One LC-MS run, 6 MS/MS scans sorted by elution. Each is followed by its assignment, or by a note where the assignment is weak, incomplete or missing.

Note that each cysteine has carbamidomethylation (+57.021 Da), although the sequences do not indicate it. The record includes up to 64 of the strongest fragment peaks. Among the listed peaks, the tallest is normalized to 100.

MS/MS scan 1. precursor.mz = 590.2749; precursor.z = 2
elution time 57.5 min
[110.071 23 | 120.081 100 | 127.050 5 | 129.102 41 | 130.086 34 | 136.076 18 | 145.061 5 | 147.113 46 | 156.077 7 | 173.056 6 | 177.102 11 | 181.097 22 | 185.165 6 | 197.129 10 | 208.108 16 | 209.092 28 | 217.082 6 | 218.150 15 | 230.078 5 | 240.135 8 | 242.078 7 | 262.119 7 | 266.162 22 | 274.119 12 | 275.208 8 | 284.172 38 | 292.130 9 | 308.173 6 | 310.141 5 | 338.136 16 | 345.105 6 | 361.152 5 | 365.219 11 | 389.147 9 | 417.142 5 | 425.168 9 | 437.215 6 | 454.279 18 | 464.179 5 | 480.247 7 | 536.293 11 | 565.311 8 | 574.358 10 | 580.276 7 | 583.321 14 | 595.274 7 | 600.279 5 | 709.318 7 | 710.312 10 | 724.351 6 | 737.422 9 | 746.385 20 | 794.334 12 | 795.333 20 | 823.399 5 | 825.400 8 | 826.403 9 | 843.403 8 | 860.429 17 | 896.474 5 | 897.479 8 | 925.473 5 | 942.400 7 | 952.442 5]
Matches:
  N[Deamidated]GFNYEGIHK [98%]
Chemical formula: C53H74N14O17 | Source protein: Uncharacterized protein (HMPREF0397_0701, D5RBW6) | Precursor neutral mass: 1178.535 Da | Residues whose order the peaks leave open: N1-G2, G7-I8
Ion assignments: 147.113 y1, 284.172 y2, 454.279 y4, 583.321 y5, 746.385 y6, 860.429 y7, 173.056 b2, 129.102 y1-H2O, 130.086 y1-NH3, 266.162 y2-H2O, 565.311 y5-H2O, 843.403 y7-NH3, 417.142 b4-NH3, 145.061 a2, 292.130 a3, 262.119 int. FN, 308.173 int. GIH, 437.215 int. EGIH, 464.179 int. NYEG, 110.071 immonium H, 120.081 immonium F, 136.076 immonium Y

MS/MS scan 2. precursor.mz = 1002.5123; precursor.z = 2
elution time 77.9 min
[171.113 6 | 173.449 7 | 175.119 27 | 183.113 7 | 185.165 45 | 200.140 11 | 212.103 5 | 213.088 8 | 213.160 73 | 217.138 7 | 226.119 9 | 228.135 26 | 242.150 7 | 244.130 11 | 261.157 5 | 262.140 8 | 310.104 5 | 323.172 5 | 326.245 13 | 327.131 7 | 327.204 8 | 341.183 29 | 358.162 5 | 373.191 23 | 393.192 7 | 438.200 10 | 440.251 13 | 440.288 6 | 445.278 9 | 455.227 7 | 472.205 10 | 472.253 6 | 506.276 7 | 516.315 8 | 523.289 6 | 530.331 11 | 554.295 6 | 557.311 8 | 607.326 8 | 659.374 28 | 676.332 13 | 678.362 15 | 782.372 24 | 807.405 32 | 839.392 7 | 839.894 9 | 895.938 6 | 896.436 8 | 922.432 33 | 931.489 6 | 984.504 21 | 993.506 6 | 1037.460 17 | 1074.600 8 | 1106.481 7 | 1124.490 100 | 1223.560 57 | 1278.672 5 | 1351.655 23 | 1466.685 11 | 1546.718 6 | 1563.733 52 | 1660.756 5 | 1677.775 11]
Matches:
  IVINPDKVSDDEATLMSR as its M+1 isotope [99%]
Chemical formula: C84H143N23O31S | Source protein: Ribonuclease Y (rny, Q8RHT2) | Precursor neutral mass: 2003.010 Da (M+1 peak) | Residues whose order the peaks leave open: I1-V2, M16-S17
Ion assignments: 175.119 y1, 393.192 y3, 506.276 y4, 607.326 y5, 678.362 y6, 807.405 y7, 922.432 y8, 1037.460 y9, 1124.490 y10, 1223.560 y11, 1351.655 y12, 676.332 y12^2, 1466.685 y13, 1563.733 y14, 782.372 y14^2, 1677.775 y15, 839.392 y15^2, 895.938 y16^2, 213.160 b2, 326.245 b3, 440.288 b4, 1106.481 y10-H2O, 1546.718 y14-NH3, 1660.756 y15-NH3, 185.165 a2, 993.506 parent-NH3^2, 200.140 int. IN-CO, 212.103 int. NP, 213.088 int. PD, 228.135 int. IN, 244.130 int. DK, 327.131 int. NPD, 327.204 int. VIN, 341.183 int. PDK, 440.251 int. PDKV, 455.227 int. NPDK, 839.894 y15^2 isotope, 896.436 y16^2 isotope

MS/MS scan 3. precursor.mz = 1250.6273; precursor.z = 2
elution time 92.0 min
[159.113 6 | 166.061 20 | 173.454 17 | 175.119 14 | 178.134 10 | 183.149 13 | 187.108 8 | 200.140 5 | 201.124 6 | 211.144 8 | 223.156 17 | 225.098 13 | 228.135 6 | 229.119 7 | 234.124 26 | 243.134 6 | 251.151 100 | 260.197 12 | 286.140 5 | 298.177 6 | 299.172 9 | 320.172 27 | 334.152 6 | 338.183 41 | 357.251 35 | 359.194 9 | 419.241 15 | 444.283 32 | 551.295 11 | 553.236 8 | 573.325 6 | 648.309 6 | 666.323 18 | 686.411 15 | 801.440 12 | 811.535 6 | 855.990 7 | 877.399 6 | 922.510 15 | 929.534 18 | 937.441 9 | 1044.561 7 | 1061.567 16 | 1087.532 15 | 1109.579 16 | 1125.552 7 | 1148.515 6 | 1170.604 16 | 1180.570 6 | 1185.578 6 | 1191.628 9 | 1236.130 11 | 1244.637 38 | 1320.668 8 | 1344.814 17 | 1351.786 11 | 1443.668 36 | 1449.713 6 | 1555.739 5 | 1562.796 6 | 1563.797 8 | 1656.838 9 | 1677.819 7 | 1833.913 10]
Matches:
  LHSVNN[Deamidated]GVDLEEFDKDIESPIK as its M+1 isotope [85%]
Chemical formula: C109H171N27O40 | Source protein: Glycosyltransferase, group 1 family protein (HMPREF0397_1952, D5RFG7) | Precursor neutral mass: 2499.240 Da (M+1 peak) | Residues whose order the peaks leave open: L1-H2, V4-N5, G7-V8, I21-K22
Ion assignments: 260.197 y2, 357.251 y3, 444.283 y4, 573.325 y5, 686.411 y6, 801.440 y7, 929.534 y8, 1044.561 y9, 1191.628 y10, 1320.668 y11, 1449.713 y12, 1562.796 y13, 1677.819 y14, 1833.913 y16, 251.151 b2, 338.183 b3, 551.295 b5, 666.323 b6, 937.441 b9, 320.172 b3-H2O, 419.241 b4-H2O, 648.309 b6-H2O, 223.156 a2, 159.113 int. SV-CO, 183.149 int. PI-CO, 187.108 int. SV, 201.124 int. DL-CO, 211.144 int. PI, 225.098 int. HS, 229.119 int. DL, 243.134 int. LE, 298.177 int. SPI, 1563.797 y13 isotope

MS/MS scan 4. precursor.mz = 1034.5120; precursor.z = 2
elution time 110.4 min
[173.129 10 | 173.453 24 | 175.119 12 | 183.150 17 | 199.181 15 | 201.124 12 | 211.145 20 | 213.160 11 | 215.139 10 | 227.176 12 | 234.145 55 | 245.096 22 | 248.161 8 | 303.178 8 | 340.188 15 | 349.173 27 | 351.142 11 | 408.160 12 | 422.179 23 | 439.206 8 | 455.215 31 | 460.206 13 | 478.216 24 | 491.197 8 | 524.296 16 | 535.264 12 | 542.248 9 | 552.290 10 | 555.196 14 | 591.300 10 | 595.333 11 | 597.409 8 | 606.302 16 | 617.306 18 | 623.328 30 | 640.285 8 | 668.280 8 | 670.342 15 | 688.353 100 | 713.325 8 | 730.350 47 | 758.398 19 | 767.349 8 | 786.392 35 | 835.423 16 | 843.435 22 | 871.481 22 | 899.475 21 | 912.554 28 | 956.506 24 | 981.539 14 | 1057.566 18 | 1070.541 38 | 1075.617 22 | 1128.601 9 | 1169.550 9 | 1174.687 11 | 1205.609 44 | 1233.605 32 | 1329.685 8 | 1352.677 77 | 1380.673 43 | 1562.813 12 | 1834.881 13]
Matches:
  RD[Dehydrated]GGAIAYLGNYFPLEDSK [85%]
Chemical formula: C94H138N24O29 | Source protein: Small ribosomal subunit protein bS16 (rpsP, Q8RDV8) | Precursor neutral mass: 2067.009 Da | Residues whose order the peaks leave open: R1-A5, S18-K19
Ion assignments: 234.145 y2, 349.173 y3, 478.216 y4, 591.300 y5, 688.353 y6, 835.423 y7, 1169.550 y10, 439.206 b5, 552.290 b6, 623.328 b7, 786.392 b8, 899.475 b9, 956.506 b10, 1070.541 b11, 1233.605 b12, 617.306 b12^2, 1380.673 b13, 1834.881 b17, 460.206 y4-H2O, 670.342 y6-H2O, 351.142 b4-NH3, 422.179 b5-NH3, 535.264 b6-NH3, 606.302 b7-NH3, 524.296 a6, 595.333 a7, 758.398 a8, 871.481 a9, 1205.609 a12, 1352.677 a13, 183.150 int. PL-CO, 211.145 int. PL, 340.188 int. PLE, 455.215 int. PLED, 542.248 int. PLEDS

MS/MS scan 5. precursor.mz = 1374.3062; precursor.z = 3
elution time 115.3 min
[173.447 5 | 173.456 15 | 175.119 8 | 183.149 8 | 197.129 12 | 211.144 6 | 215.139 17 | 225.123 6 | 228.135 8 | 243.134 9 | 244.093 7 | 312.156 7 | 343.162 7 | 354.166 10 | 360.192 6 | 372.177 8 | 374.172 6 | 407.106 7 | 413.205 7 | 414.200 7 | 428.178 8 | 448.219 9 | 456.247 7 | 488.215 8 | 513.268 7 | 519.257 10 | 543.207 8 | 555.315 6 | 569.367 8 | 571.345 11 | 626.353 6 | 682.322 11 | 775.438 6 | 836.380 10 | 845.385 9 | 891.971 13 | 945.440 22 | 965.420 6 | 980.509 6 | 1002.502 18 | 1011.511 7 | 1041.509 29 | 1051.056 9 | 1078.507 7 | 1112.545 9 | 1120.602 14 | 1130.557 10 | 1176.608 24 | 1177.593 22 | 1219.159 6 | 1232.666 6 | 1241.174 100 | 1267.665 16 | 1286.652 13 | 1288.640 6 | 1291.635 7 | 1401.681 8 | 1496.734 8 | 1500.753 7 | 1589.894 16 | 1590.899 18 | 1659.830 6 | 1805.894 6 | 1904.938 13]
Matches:
  DSGDFSKVELVPNTDDNSITPLSN[Deamidated]GAFDAAPVYYAWDK as its M+1 isotope [60%]
  DSGDFSKVELVPNTDDN[Deamidated]SITPLSNGAFDAAPVYYAWDK as its M+1 isotope [15%]
  DSGDFSKVELVPN[Deamidated]TDDNSITPLSNGAFDAAPVYYAWDK as its M+1 isotope [10%]
Source protein: NMT1/THI5-like protein (HMPREF0397_0386, D5RB01) | Precursor neutral mass: 4119.897 Da (M+1 peak)
Ion assignments, taking the likeliest candidate: 448.219 y3, 519.257 y4, 682.322 y5, 845.385 y6, 1041.509 y8, 1112.545 y9, 836.380 b8, 965.420 b9, 1078.507 b10

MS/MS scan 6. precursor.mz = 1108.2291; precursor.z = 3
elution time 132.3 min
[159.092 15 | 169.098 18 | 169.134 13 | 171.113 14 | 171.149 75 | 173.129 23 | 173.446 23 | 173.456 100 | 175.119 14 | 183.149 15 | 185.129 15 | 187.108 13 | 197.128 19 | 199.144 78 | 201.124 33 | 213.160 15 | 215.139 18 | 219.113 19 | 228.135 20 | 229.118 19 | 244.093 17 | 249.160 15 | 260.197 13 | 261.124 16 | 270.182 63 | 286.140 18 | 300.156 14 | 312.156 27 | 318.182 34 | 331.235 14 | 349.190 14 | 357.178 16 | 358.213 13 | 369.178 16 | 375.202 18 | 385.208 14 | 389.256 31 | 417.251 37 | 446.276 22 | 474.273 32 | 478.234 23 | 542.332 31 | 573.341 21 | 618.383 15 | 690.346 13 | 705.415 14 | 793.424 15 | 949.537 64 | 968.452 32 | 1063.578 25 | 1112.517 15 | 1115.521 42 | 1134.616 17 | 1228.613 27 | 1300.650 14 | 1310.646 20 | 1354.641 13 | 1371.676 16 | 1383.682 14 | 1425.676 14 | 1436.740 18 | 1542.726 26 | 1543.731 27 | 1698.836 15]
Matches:
  VVADTGMDVLTHALEAYVSTNANPFSSSLAIK as its M+1 isotope [90%]
Chemical formula: C146H233N37O49S | Source protein: Alcohol dehydrogenase, iron-dependent (adh, D5REA9) | Precursor neutral mass: 3321.665 Da (M+1 peak) | Residues whose order the peaks leave open: T5-A13, L14-V18, S19-N21, P24-F25, S27-L29, I31-K32
Ion assignments: 260.197 y2, 331.235 y3, 618.383 y6, 705.415 y7, 949.537 y9, 1063.578 y10, 1134.616 y11, 1436.740 y14, 199.144 b2, 270.182 b3, 385.208 b4, 1310.646 b13, 171.149 a2, 286.140 int. VAD

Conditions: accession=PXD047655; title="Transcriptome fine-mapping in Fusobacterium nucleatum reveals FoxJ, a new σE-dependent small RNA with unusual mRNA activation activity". The sample was prepared from Fusobacterium nucleatum subsp. nucleatum ATCC 23726. The sample: strain: ATCC 23726; material: cells; genome: NZ_CP028109.1. Peptides were generated by digestion with trypsin. Spectra were acquired by HCD fragmentation; the instrument was Orbitrap Fusion.